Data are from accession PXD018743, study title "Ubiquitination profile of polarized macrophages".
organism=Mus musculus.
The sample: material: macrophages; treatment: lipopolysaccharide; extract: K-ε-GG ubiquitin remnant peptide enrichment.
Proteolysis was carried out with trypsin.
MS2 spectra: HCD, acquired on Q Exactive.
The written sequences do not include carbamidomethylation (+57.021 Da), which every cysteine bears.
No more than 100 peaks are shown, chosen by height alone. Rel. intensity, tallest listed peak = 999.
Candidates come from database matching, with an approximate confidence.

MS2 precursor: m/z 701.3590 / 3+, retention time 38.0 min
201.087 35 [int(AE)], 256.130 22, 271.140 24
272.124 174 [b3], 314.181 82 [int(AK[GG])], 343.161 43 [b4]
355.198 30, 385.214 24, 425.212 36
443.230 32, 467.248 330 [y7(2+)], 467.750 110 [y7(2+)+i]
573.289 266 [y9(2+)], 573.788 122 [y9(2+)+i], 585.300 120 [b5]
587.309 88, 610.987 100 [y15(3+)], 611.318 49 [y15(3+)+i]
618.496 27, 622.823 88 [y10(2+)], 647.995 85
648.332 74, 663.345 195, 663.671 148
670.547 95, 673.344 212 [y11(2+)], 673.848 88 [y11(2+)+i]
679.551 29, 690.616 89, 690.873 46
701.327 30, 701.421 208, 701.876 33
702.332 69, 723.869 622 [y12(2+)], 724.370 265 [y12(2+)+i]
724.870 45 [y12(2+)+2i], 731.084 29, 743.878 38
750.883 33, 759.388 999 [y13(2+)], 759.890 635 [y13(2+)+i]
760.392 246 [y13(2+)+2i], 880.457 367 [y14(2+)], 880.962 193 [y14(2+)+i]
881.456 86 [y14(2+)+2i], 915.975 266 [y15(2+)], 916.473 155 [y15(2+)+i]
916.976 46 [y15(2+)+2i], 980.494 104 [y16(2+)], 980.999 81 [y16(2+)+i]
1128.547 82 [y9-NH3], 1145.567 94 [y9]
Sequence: AAEAK[GG]ATTVPDFQETRPR
Estimated confidence: secure
Chemical formula: C89H144N28O31 | Calculated mass: 2101.0552 Da | Precursor mass error: -0.0 ppm | Matched intensity: 80% | Organism: Mus musculus | Order not fixed by the main ion series: P10-D11, F12-R18